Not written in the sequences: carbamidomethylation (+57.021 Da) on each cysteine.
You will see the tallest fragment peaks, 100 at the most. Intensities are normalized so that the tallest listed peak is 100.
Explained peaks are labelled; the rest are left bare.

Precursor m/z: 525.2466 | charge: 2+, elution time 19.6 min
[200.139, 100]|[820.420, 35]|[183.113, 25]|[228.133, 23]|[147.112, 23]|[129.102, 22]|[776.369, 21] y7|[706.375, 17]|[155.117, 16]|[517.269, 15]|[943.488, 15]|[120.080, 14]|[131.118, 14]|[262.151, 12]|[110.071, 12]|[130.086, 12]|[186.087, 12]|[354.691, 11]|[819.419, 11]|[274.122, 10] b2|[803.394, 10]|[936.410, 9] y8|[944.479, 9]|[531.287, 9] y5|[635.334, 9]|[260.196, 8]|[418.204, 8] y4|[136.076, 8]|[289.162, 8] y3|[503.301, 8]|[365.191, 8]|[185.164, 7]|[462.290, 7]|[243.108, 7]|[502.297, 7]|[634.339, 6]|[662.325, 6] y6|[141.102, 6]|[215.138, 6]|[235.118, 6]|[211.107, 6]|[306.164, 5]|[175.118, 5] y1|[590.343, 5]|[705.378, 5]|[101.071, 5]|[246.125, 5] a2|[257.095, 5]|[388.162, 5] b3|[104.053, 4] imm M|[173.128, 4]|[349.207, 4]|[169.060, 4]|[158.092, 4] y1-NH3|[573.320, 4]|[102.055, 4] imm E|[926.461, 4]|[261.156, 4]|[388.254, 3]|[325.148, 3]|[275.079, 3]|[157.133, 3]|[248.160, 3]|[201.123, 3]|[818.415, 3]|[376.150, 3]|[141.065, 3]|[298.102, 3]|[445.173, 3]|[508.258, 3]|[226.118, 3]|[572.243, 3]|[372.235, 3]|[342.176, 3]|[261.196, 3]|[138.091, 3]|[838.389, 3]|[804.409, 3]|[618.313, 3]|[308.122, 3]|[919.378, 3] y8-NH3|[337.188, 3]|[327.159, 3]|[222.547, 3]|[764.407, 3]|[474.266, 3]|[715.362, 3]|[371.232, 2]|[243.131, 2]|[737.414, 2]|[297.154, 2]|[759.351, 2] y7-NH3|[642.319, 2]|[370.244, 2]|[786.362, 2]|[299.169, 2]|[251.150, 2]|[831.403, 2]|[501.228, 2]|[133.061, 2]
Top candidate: LCNMLEGGR (strong)
PTMs: only the fixed ones | Molecular formula: C41H72N14O14S2 | Calculated mass: 1048.4794 Da | Precursor mass error: -0.7 ppm | Share of listed intensity explained: 13% | Backbone bonds with an ion: 7 of 8 | Order not shown by the fragments: none

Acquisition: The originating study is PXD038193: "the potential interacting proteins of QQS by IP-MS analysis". This one is from Arabidopsis thaliana. Experimental condition: material: anthers; time: flower stage 12-15; genotype: QQS overexpression (35S:QQS-Flag); extract: anti-FLAG immunoprecipitation. The protease used was trypsin. The instrument was LTQ, and the fragmentation method was HCD.